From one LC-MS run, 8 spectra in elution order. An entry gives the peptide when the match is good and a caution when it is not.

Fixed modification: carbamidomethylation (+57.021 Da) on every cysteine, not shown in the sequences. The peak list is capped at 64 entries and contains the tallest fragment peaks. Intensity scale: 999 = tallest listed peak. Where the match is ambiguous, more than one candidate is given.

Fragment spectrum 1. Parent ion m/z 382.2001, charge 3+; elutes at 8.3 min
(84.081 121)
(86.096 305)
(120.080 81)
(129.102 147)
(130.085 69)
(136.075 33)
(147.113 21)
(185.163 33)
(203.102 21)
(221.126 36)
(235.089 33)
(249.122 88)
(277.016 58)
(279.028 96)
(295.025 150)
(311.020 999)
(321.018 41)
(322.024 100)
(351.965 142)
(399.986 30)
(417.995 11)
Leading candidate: TTNWLSFFK selected as M+1 (confidence 0.40)
Annotated peaks: [(147.11, "y1"), (221.13, "y3 2+"), (203.10, "b2"), (129.10, "y1-H2O"), (130.09, "y1-NH3"), (84.08, "immonium K-NH3"), (86.10, "immonium L/I"), (120.08, "immonium F")]

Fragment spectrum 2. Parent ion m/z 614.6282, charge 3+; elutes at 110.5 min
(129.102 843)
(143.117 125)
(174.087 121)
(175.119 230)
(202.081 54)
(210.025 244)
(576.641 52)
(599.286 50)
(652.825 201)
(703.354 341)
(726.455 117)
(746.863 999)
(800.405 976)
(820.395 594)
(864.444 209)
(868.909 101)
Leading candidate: NSFSTGIELSREESER selected as M+1 (confidence 0.90)
Calculated mass: 1839.8599 Da; Explained intensity: 48%; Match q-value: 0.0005
Annotated peaks: [(175.12, "y1"), (652.83, "y11 2+"), (703.35, "y12 2+"), (746.86, "y13 2+"), (820.40, "y14 2+"), (202.08, "b2"), (174.09, "a2")]

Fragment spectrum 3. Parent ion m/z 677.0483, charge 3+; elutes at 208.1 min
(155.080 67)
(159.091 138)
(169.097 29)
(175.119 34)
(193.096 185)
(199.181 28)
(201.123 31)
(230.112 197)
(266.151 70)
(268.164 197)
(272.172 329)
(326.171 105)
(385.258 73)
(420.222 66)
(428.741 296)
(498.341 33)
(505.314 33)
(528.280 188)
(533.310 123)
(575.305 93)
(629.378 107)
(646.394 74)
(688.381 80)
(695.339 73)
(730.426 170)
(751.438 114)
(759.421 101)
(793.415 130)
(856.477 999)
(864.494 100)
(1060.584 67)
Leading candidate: TQLGQPPAPGLLPALGELEK (confidence 0.70) / TQLGQPPAPGLLPALADLEK (confidence 0.20)
Another sequence also explains some of the peaks.
Annotated peaks (first sequence): [(575.31, "y5"), (688.38, "y6"), (759.42, "y7"), (856.48, "y8"), (428.74, "y8 2+"), (751.44, "y15 2+"), (230.11, "b2"), (528.28, "b5"), (793.42, "b8"), (1060.58, "b11"), (420.22, "y8-NH3 2+"), (533.31, "y10-NH3 2+"), (326.17, "b3-NH3"), (155.08, "internal PG"), (169.10, "internal PA"), (266.15, "internal PPA"), (268.16, "internal PGL")]

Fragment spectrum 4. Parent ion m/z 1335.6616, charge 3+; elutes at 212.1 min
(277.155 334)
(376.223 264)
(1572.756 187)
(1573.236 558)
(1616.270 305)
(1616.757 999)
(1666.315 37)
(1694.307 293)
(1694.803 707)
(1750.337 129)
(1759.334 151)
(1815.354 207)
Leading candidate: YLVLQGVSPAQLELVSYGEERPVATGN[+0.9840]DEQSWAQNR (confidence 0.15) / YLVLQGVSPAQLELVSYGEERPVATGNDEQSWAQN[+0.9840]R (confidence 0.15) / YLVLQGVSPAQLELVSYGEERPVATGNDEQSWAQ[+0.9840]NR (confidence 0.05) / YLVLQGVSPAQ[+0.9840]LELVSYGEERPVATGNDEQSWAQNR (confidence 0.05)
Too few site-determining ions to place the modification firmly.
Annotated peaks (first sequence): [(1573.24, "y28 2+"), (1616.76, "y29 2+"), (1694.80, "y31 2+"), (1815.35, "y33 2+"), (277.16, "b2"), (376.22, "b3"), (1666.32, "b31 2+"), (1759.33, "b32 2+"), (1750.34, "b32-H2O 2+")]

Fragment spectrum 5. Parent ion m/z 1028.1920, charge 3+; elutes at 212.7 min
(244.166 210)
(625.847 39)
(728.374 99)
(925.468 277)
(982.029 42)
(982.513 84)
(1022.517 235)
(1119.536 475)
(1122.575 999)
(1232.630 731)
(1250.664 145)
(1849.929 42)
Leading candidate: NRTYELLNDIPGVSCVKPMGALYAFPR selected as M+1 (confidence 0.60)
Annotated peaks: [(1122.58, "y10"), (1250.66, "y11"), (625.85, "y11 2+"), (1849.93, "y17"), (925.47, "y17 2+"), (982.03, "y18 2+"), (1119.54, "b9"), (1232.63, "b10")]

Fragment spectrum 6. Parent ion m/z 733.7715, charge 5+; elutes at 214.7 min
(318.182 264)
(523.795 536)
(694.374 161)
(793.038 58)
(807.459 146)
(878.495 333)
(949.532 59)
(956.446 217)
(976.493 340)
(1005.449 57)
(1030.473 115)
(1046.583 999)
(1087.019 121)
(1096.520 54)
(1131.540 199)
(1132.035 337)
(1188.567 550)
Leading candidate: GFLFPEHTYFHRVEPFEGANIEPAALEFTGIK selected as M+1 (confidence 0.90)
Calculated mass: 3662.8198 Da; Explained intensity: 82%; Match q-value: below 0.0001
Annotated peaks: [(694.37, "y6"), (807.46, "y7"), (878.50, "y8"), (949.53, "y9"), (1046.58, "y10"), (523.80, "y10 2+"), (318.18, "b3"), (1131.54, "b19 2+"), (1188.57, "b20 2+"), (1087.02, "b18-H2O 2+"), (1132.04, "b19 2+ isotope")]

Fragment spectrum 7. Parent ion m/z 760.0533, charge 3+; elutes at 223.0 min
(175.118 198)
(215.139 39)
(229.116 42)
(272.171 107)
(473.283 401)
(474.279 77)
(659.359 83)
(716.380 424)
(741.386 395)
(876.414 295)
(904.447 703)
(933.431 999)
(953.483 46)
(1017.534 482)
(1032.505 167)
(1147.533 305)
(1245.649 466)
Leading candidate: LRLDAGDYLLDVGCGWGGLAR selected as M+1 (confidence 0.99)
Calculated mass: 2276.1372 Da; Explained intensity: 95%; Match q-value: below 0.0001
Annotated peaks: [(175.12, "y1"), (473.28, "y5"), (659.36, "y6"), (716.38, "y7"), (876.41, "y8"), (933.43, "y9"), (1032.51, "y10"), (1147.53, "y11"), (741.39, "b7"), (904.45, "b8"), (1017.53, "b9"), (1245.65, "b11"), (229.12, "internal LD")]

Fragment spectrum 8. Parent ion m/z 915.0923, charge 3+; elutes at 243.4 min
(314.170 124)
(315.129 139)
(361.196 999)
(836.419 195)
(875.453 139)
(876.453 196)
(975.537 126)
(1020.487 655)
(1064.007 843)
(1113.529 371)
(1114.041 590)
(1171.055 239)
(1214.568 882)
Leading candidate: DAQSDVSPYALVYNYYFNRDWR selected as M+1 (confidence 0.90)
Calculated mass: 2741.2510 Da; Explained intensity: 86%; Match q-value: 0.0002
Annotated peaks: [(361.20, "y2"), (1020.49, "y15 2+"), (1064.01, "y16 2+"), (1113.53, "y17 2+"), (1171.06, "y18 2+"), (1214.57, "y19 2+"), (315.13, "b3"), (1114.04, "y17 2+ isotope")]

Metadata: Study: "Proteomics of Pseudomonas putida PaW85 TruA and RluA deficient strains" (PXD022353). The biological source of the sample is Pseudomonas putida KT2440. Experimental condition: strain: PaW85 (KT2440 isogenic); material: whole cells; genotype: truA deletion; medium: M9 glucose + casamino acids; time: mid-log phase. Enzymatic digestion was performed using trypsin. Instrument: LTQ Orbitrap XL.